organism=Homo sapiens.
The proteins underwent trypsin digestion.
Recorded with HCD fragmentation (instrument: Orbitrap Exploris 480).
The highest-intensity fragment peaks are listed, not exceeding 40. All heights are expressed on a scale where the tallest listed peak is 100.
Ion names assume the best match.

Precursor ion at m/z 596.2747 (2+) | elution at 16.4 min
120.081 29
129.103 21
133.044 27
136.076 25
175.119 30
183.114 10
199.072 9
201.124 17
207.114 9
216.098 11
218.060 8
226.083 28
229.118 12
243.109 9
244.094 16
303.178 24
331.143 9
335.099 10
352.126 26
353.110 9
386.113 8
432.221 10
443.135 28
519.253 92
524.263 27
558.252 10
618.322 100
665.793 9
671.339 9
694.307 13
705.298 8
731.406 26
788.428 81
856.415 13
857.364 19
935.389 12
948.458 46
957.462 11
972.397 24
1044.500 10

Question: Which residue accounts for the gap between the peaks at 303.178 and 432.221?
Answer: The residue mass of glutamate (E) is 129.043, which matches the gap of 129.043.

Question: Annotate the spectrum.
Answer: 175.119 y_1 +R | 303.178 y_2 +Q | 432.221 y_3 +E | 519.253 y_4 +S | 618.322 y_5 +V | 731.406 y_6 +L | 788.428 y_7 +G | 948.458 y_8 +C[+57.0215] | 244.094 b_2 +EN | 1044.500 y_9-H2O | 226.083 b_2-H2O | 386.113 b_3-H2O | 443.135 b_4-H2O | 216.098 a_2 | 218.060 int. C[+57.0215]G | 331.143 int. C[+57.0215]GL | 133.044 imm. C(cam)

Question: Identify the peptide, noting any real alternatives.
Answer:
* ENC[+57.0215]GLVSEQR (confidence 0.99)

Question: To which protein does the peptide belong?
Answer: Sodium channel and clathrin linker 1 (SCLT1, Q96NL6), residues 504 to 513.

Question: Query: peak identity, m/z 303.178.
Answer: m/z 303.178: y_2, the last 2 residues (QR), charge 1+.